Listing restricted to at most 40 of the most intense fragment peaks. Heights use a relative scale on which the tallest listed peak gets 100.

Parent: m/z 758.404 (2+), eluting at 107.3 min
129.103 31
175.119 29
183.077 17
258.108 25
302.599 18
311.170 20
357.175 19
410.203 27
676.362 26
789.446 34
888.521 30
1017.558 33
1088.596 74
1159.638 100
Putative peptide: EAGVAAEVIASITER - 0.99
Modifications: none
Molecular formula: C64H110N18O24
Intensity explained: 86%
Backbone bonds with an ion: 8 of 14
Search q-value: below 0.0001
Protein: Alpha-ketoacid dehydrogenase subunit beta (NMQ05_09280, A0ACD4B147)
Position in protein: 268-282
Precursor neutral mass: 1514.793 Da
What each peak is: 175.119 [y1 +R]; 676.362 [y6]; 789.446 [y7 +I]; 888.521 [y8 +V]; 1017.558 [y9 +E]; 1088.596 [y10 +A]; 1159.638 [y11 +A]; 258.108 [b3 +EAG]; 357.175 [b4 +V]; 183.077 [b2-H2O]; 410.203 [b5-H2O]

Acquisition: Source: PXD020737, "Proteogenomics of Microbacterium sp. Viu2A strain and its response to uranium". Source organism: Microbacterium sp. Sample conditions: strain: Viu2A. Cleavage enzyme: trypsin. Data were collected on Q Exactive HF.